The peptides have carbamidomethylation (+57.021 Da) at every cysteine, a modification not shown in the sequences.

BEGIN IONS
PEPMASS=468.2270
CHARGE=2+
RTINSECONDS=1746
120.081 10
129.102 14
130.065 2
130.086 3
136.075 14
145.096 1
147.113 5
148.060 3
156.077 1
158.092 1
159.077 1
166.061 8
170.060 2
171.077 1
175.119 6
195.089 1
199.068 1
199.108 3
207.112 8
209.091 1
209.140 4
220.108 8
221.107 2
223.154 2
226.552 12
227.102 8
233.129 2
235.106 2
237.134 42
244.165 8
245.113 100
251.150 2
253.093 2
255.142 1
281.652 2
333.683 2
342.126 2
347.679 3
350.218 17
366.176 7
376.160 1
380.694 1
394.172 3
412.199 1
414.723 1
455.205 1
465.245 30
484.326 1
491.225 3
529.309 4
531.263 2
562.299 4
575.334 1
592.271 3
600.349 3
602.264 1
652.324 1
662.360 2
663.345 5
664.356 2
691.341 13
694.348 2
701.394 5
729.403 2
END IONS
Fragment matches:
| m/z | ion |
|---|---|
| 245.113 | y2 |
| 237.134 | b2 |
| 465.245 | b4 |
| 350.218 | b3 |
| 691.341 | b6 |
| 227.102 | y2-H2O |
| 366.176 | HID internal |
| 663.345 | a6 |
| 209.140 | a2 |
| 562.299 | b5 |
| 148.060 | y1 |
| 281.652 | b5 2+ |
| 251.150 | HI internal |
| 233.129 | b4 2+ |
| 223.154 | HI-CO internal |
Assignment: VHIDPEPE, confident, 98%
Formula: C41H62N10O15; Precursor error: -0.2 ppm; Intensity explained: 59%; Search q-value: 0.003; From protein: D-glycerate permease (Ferpe_1488, H9UDG4); Protein positions: 203-210; Stretches of unproven order: V1-H2

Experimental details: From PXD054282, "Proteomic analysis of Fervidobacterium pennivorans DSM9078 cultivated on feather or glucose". Taxonomy: Fervidobacterium pennivorans DSM 9078. Recorded for this sample: strain: DSM 9078; genome: CP003260. Protein cleavage by trypsin. Acquired on Orbitrap Exploris 480.